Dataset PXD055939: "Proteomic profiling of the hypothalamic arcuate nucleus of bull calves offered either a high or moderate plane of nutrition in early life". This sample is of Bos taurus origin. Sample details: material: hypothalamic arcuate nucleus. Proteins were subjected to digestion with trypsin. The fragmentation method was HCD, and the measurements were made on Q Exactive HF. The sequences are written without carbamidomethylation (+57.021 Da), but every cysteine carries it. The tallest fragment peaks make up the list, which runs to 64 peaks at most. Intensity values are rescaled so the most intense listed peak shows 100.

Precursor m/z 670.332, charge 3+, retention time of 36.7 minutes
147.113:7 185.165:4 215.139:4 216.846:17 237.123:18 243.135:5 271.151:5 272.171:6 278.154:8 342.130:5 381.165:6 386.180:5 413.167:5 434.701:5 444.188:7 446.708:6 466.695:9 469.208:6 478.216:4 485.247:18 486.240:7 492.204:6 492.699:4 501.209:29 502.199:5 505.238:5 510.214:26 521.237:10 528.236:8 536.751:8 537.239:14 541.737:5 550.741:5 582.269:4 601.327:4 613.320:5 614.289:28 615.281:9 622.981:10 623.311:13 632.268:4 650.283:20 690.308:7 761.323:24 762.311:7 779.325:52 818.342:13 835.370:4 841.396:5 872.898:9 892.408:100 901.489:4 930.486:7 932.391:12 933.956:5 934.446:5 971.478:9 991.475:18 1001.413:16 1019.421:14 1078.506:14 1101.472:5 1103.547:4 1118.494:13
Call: AAPGHALHPGEPALGEAEER
Conf.: low
Observed mass: 2007.974 Da
Peak assignments: y9++ = 486.240, y5-H2O = 615.281, y6 = 690.308, y18++ = 933.956, y9 = 971.478